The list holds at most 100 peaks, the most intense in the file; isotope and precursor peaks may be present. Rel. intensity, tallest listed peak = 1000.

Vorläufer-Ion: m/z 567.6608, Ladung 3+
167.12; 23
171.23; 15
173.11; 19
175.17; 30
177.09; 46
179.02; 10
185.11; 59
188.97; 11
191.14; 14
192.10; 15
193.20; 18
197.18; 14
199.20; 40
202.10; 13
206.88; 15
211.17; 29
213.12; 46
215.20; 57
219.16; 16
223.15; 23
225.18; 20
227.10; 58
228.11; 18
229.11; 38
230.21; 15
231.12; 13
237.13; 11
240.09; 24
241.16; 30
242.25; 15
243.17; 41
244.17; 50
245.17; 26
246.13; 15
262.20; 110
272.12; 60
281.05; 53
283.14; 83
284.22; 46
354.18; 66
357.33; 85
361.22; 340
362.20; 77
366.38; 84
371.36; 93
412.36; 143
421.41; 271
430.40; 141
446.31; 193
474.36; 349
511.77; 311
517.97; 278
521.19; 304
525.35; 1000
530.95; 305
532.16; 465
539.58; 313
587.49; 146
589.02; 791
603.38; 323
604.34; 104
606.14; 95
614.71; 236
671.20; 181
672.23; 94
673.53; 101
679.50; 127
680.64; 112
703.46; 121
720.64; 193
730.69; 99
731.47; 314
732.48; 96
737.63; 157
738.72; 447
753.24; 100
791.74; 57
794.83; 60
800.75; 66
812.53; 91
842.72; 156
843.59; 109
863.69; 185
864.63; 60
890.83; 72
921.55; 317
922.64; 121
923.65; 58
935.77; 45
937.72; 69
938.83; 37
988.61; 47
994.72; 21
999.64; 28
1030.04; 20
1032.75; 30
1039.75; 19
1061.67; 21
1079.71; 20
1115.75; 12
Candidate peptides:
1. KGLLLPGYQQELVSR, very strong
Mods: none; Calculated mass: 1699.9621 Da; Mass error: -0.9 ppm; Backbone bonds with an ion: 10 of 14; Protein match: Uncharacterized protein (D5086_020141, A0ACC4BJ73); Position in protein: 498-512; Measured neutral mass: 1699.961 Da; Order not shown by the fragments: K1-L4, P6-G7
Peak identities:
  525.35 b5
  589.02 y10²⁺
  474.36 y4
  361.22 y3
  603.38 y5
  731.47 y6
  511.77 y8²⁺
  421.41 y7-H2O²⁺
  614.71 b11²⁺
  720.64 b13²⁺
  671.20 b12²⁺
  412.36 b4
  430.40 y7²⁺
  679.50 b7
  262.20 y2
  604.34 y5+i
  732.48 y6+i
  366.38 y6²⁺
  362.20 y3+i
  244.17 y2-H2O
  175.17 y1

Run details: Species sampled: Populus tremula x Populus alba. Sample conditions: strain: INRA 717-1B4; material: leaf; extract: chitin bead affinity pull-down, SDS-PAGE gel slice in-gel tryptic digest. enzyme=trypsin. Note that the instrument was LTQ Orbitrap Velos. Fragment masses are of low resolution, good to about 0.5 m/z.